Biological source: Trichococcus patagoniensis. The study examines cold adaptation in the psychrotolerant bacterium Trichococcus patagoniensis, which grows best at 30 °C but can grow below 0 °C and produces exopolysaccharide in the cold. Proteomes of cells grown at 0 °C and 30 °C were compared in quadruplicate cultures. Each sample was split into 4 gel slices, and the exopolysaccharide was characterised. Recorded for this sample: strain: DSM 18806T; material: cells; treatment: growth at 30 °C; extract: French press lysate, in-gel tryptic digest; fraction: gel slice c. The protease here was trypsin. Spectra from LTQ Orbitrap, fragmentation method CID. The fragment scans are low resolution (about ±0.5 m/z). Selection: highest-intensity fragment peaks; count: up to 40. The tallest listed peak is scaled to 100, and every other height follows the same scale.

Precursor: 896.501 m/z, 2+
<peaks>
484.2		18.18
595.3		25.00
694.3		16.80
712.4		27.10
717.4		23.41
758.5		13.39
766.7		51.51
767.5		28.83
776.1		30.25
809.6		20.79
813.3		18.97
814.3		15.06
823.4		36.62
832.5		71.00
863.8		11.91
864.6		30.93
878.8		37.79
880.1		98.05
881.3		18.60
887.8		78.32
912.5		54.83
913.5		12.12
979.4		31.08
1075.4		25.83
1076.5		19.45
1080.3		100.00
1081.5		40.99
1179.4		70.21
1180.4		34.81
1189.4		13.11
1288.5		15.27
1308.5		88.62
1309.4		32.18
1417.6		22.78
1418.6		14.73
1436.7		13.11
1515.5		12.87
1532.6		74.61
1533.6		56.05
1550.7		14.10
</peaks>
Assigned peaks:
717.4,y6
880.1,y7 +Y
979.4,y8 +V
1080.3,y9 +T
1179.4,y10 +V
1308.5,y11 +E
1436.7,y12 +K
1550.7,y13 +N
776.1,y13 2+
832.5,y14 2+ +I
484.2,b4
712.4,b6 +EV
813.3,b7 +T
912.5,b8 +V
1075.4,b9 +Y
1189.4,b10 +N
1288.5,b11 +V
1417.6,b12 +E
1532.6,b13 +D
595.3,b5-H2O
694.3,b6-H2O
1515.5,b13-NH3
766.7,b13 2+ or y13-H2O 2+
823.4,b14 2+ or y14-H2O 2+
887.8,prec-H2O 2+
913.5,b8 13C
1076.5,b9 13C
1180.4,y10 13C
1309.4,y11 13C
1418.6,b12 13C
1533.6,b13 13C
Candidates:
  KINKEVTVYNVEDLK - near certain
PTMs: none
Chemical formula: C80H134N20O26
Calculated mass: 1790.9778 Da
Share of listed intensity explained: 85%
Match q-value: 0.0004
Source protein: Malonyl CoA-acyl carrier protein transacylase (C8U37_10976, A0A2T5IKG3)
Protein's organism: Trichococcus patagoniensis
Observed mass: 1790.987 Da
Order taken from the database: L14-K15